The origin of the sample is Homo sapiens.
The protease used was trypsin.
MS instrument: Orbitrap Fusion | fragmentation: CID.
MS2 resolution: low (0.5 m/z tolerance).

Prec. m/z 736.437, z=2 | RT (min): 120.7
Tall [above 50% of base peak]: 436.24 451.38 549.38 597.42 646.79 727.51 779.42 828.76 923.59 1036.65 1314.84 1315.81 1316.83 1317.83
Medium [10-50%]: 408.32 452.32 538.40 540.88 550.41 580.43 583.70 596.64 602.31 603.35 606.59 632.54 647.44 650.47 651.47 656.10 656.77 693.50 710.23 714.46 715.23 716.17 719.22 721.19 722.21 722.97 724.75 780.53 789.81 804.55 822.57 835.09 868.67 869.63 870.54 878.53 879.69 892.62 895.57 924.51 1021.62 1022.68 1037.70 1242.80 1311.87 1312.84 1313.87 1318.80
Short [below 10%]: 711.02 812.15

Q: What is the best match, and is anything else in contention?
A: (+304.21)-MLTELEK(+304.21)
Match confidence: 0.99

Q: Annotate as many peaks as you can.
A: 451.38 -> y1, 727.51 -> parent-H2O^2+, 1036.65 -> y6, 923.59 -> y5, 436.24 -> b1, 779.42 -> b4, 549.38 -> b2, 693.50 -> y3, 1021.62 -> b6, 892.62 -> b5, 650.47 -> b3, 580.43 -> y2, 822.57 -> y4, 651.47 -> b3 iso1, 408.32 -> a1, 1037.70 -> y6 iso1, 1022.68 -> b6 iso1, 924.51 -> y5 iso1, 452.32 -> y1 iso1, 780.53 -> b4 iso1, 804.55 -> y4-H2O, 550.41 -> b2 iso1

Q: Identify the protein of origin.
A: Protein S100-A8 (S100A8, P05109), residues 1 to 7.